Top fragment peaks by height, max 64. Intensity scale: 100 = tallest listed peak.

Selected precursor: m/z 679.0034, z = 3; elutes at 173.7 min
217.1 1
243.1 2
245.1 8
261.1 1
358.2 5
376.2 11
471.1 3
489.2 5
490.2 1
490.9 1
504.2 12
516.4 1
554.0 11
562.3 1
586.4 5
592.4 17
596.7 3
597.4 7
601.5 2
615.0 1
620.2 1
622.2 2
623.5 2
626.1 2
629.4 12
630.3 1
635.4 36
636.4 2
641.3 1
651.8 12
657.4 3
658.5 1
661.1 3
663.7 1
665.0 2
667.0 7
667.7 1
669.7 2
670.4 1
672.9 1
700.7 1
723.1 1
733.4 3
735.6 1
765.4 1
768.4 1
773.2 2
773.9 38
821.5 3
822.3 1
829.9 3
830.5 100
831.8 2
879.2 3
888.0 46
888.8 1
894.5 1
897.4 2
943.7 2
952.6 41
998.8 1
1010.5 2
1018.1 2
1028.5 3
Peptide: [TMT6plex]-SM[Oxidation]TASGNLGHTPFLDEL
Confidence in the match: very strong, 99%
Molecular formula: C85[13C]4H140N21[15N]O30S
Precursor mass error: -2.3 ppm
Matched intensity: 66%
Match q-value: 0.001
Protein's organism: Rattus norvegicus
Precursor neutral mass: 2033.988 Da
Annotation:
217.1 1 unassigned
243.1 2 y2-H2O
245.1 8 unassigned
261.1 1 unassigned
358.2 5 y3-H2O
376.2 11 y3
471.1 3 unassigned
489.2 5 y4
490.2 1 y4 M+1
490.9 1 unassigned
504.2 12 b8^2+
516.4 1 unassigned
554.0 11 unassigned
562.3 1 unassigned
586.4 5 unassigned
592.4 17 b10-H2O^2+
596.7 3 unassigned
597.4 7 unassigned
601.5 2 unassigned
615.0 1 unassigned
620.2 1 unassigned
622.2 2 unassigned
623.5 2 unassigned
626.1 2 unassigned
629.4 12 unassigned
630.3 1 unassigned
635.4 36 unassigned
636.4 2 unassigned
641.3 1 unassigned
651.8 12 b11^2+
657.4 3 unassigned
658.5 1 unassigned
661.1 3 unassigned
663.7 1 unassigned
665.0 2 unassigned
667.0 7 unassigned
667.7 1 unassigned
669.7 2 unassigned
670.4 1 unassigned
672.9 1 unassigned
700.7 1 unassigned
723.1 1 unassigned
733.4 3 y6
735.6 1 unassigned
765.4 1 unassigned
768.4 1 unassigned
773.2 2 unassigned
773.9 38 b13^2+
821.5 3 b14-H2O^2+
822.3 1 unassigned
829.9 3 unassigned
830.5 100 b14^2+
831.8 2 unassigned
879.2 3 unassigned
888.0 46 b15^2+
888.8 1 unassigned
894.5 1 unassigned
897.4 2 unassigned
943.7 2 unassigned
952.6 41 b16^2+
998.8 1 unassigned
1010.5 2 unassigned
1018.1 2 unassigned
1028.5 3 y9

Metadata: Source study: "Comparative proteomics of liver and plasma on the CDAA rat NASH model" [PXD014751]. Organism(s): Rattus norvegicus. Sample details: strain: Han Wistar (RjHan:WI); time: 12 weeks on diet; diet: CDAA and CSAA animals mixed in one TMT plex. enzyme=trypsin. Tandem mass spectra were obtained on Orbitrap Fusion Lumos by means of CID fragmentation. Fragment masses are of low resolution, good to about 0.5 m/z.